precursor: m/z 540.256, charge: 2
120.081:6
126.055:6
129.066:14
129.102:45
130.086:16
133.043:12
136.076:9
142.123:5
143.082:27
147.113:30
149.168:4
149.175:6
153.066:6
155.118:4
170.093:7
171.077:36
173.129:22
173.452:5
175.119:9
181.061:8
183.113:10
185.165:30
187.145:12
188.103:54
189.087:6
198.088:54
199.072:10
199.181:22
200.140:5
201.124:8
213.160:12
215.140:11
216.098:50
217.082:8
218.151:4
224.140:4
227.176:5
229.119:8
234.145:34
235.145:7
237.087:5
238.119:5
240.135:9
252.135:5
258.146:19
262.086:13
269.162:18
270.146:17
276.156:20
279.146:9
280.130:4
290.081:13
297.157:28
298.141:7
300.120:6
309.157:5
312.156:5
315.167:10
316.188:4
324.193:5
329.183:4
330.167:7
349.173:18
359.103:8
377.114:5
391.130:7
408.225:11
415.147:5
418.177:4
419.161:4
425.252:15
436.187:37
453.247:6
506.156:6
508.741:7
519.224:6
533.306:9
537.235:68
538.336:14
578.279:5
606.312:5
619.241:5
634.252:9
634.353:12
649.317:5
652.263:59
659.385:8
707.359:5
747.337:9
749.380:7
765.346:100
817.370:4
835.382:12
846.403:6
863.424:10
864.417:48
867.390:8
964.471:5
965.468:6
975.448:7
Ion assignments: 129.102: y1-H2O, 130.086: y1-NH3, 133.043: C(cam) immonium, 147.113: y1, 173.129: TV-CO internal, 183.113: TV-H2O internal, 185.165: VL-CO internal, 188.103: a2, 189.087: DT-CO internal, 198.088: b2-H2O, 199.072: b2-NH3, 201.124: TV internal, 213.160: VL internal, 216.098: b2, 217.082: DT internal, 229.119: LD internal, 258.146: y2-H2O, 262.086: TC(+57.02) internal, 276.156: y2, 290.081: C(+57.02)E internal, 297.157: b3-H2O, 298.141: b3-NH3, 312.156: LDT-H2O internal, 315.167: b3, 330.167: LDT internal, 359.103: DTC(+57.02)-H2O internal, 377.114: DTC(+57.02) internal, 391.130: TC(+57.02)E internal, 418.177: y3-H2O, 419.161: y3-NH3, 436.187: y3, 506.156: DTC(+57.02)E internal, 519.224: y4-H2O, 537.235: y4, 634.252: y5-H2O, 652.263: y5, 747.337: y6-H2O, 765.346: y6, 846.403: y7-H2O, 864.417: y7, 965.468: y8
Possible identities:
* NTVLDTC(+57.02)EK | 99%
PTMs: carbamidomethylation on C7 | Elemental formula: C43H74N12O18S | Calculated monoisotopic mass: 1078.4965 Da | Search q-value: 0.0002 | Species: Fusobacterium nucleatum | Observed mass: 1078.497 Da | Order not fixed by the main ion series: none

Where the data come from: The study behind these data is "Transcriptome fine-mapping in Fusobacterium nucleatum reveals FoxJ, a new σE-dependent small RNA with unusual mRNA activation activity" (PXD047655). The sample originates from Fusobacterium nucleatum subsp. nucleatum ATCC 23726. Experimental condition: strain: ATCC 23726; material: cells; genome: NZ_CP028109.1. Cleavage enzyme: trypsin. Which instrument and fragmentation? Orbitrap Fusion and HCD.